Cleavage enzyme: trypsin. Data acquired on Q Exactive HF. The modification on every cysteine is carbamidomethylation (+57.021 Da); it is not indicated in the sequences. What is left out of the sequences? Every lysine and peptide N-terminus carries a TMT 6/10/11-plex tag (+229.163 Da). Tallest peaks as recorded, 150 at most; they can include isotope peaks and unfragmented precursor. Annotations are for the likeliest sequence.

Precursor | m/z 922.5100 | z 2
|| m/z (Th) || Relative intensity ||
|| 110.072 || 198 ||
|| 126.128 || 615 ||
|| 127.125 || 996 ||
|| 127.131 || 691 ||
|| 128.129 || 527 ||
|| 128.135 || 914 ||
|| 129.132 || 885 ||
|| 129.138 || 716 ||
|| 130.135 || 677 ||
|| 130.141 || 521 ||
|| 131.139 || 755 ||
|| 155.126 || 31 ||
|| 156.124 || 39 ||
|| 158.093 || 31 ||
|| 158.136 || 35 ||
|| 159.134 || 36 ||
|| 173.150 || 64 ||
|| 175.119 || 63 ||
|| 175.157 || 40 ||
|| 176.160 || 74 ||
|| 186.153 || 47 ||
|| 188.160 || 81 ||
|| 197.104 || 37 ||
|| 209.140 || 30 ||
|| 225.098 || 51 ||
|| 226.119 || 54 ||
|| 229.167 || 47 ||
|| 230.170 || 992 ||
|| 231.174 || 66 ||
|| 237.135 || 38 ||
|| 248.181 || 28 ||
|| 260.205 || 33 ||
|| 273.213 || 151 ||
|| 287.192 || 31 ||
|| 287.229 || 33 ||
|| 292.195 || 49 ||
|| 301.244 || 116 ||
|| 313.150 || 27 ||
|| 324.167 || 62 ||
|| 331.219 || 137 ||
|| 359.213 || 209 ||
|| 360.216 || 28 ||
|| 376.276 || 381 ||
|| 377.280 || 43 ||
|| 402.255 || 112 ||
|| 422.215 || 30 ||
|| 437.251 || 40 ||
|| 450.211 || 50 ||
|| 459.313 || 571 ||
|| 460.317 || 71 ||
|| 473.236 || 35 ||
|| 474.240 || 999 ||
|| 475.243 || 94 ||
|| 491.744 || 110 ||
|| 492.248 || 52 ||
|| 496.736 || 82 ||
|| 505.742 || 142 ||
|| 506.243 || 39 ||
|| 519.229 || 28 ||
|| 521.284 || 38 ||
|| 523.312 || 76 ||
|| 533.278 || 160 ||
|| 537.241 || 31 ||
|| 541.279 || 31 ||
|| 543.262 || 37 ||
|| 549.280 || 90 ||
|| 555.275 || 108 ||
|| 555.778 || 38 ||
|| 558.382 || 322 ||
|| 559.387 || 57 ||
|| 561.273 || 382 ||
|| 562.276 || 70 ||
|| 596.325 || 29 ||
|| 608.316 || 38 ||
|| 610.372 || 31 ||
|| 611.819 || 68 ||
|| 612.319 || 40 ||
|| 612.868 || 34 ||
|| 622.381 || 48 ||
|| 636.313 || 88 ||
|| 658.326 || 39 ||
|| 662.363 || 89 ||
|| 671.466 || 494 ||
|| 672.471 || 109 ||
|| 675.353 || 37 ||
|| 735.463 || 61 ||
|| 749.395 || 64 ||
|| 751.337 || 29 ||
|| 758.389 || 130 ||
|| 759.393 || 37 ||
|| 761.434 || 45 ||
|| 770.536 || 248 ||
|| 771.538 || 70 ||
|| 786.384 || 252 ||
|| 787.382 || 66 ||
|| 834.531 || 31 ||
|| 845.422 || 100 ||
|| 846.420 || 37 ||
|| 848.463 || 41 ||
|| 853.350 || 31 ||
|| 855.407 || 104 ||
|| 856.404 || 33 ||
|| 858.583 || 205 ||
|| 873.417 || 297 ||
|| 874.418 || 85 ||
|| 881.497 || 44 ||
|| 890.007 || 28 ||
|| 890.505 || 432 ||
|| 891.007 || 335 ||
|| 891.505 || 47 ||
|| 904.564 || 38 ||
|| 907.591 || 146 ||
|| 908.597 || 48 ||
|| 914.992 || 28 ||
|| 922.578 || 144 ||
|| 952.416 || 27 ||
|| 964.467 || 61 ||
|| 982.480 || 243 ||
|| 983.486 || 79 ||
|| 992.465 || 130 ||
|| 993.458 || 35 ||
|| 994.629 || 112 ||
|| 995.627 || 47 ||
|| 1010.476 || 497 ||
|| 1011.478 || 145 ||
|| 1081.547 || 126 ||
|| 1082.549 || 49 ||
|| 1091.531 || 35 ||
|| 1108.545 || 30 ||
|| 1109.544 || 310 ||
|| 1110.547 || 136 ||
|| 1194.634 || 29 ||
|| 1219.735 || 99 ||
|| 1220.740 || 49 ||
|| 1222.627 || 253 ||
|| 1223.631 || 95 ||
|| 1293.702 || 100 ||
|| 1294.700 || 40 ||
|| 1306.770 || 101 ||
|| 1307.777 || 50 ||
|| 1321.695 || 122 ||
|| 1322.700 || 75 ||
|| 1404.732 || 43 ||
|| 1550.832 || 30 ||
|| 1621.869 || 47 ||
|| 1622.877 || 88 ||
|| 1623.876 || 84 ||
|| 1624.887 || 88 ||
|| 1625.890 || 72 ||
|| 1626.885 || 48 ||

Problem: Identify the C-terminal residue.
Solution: Lysine, i.e. K.

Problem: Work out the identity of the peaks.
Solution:
474.24: b2
127.13: reporter
230.17: cleaved tag
128.14: reporter
129.13: reporter
131.14: reporter
129.14: reporter
127.13: reporter
130.14: reporter
126.13: reporter
459.31: y2-CH4SO
128.13: reporter
130.14: reporter
1010.48: b7
671.47: y4-CH4SO
890.51: prec-CH4SO 2+
561.27: b3
376.28: y1
891.01: prec-CH4SO 2+ iso1
558.38: y3-CH4SO
1109.54: b8
873.42: b6
1222.63: b9
786.38: b5
770.54: y5-CH4SO
982.48: a7
359.21: b1
110.07: Imm-H
533.28: a3
907.59: y6-CH4SO
1011.48: b7 iso1
505.74: b7 2+
331.22: a1
1110.55: b8 iso1
758.39: a5
992.47: b7-H2O
1081.55: a8
1321.70: b10
994.63: y7-CH4SO
672.47: y4-CH4SO iso1
555.28: b8 2+
855.41: b6-H2O
1306.77: y10-CH4SO
845.42: a6
1293.70: a10
1219.74: y9-CH4SO
1223.63: b9 iso1
475.24: b2 iso1
549.28: int(PQSHV)
662.36: int(PQSHVL)
874.42: b6 iso1
496.74: b7-H2O 2+
983.49: a7 iso1
523.31: y2
1322.70: b10 iso1
460.32: y2-CH4SO iso1
562.28: b3 iso1
771.54: y5-CH4SO iso1
611.82: b9 2+
787.38: b5 iso1
231.17: cleaved tag iso1
324.17: int(SHV)
735.46: y4
559.39: y3-CH4SO iso1
226.12: int(PQ)
225.10: int(SH)
1307.78: y10-CH4SO iso1
450.21: int(PQSH)
1220.74: y9-CH4SO iso1
1082.55: a8 iso1
908.60: y6-CH4SO iso1
622.38: y3
995.63: y7-CH4SO iso1
891.51: prec-CH4SO 2+ iso2
1404.73: b11-CH4SO
377.28: y1 iso1
437.25: int(SHVL)
612.32: b9 2+ iso1
1294.70: a10 iso1
506.24: b7 2+ iso1
658.33: b4
237.14: int(HV)
555.78: b8 2+ iso1
846.42: a6 iso1
197.10: int(SH-CO)
543.26: b3-H2O
759.39: a5 iso1
1091.53: b8-H2O
856.40: b6-H2O iso1
834.53: y5
209.14: int(HV-CO)
1194.63: a9
360.22: b1 iso1
313.15: int(SPQ)

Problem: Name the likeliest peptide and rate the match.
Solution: EDSPQSHVLVM[Oxidation]K (0.99)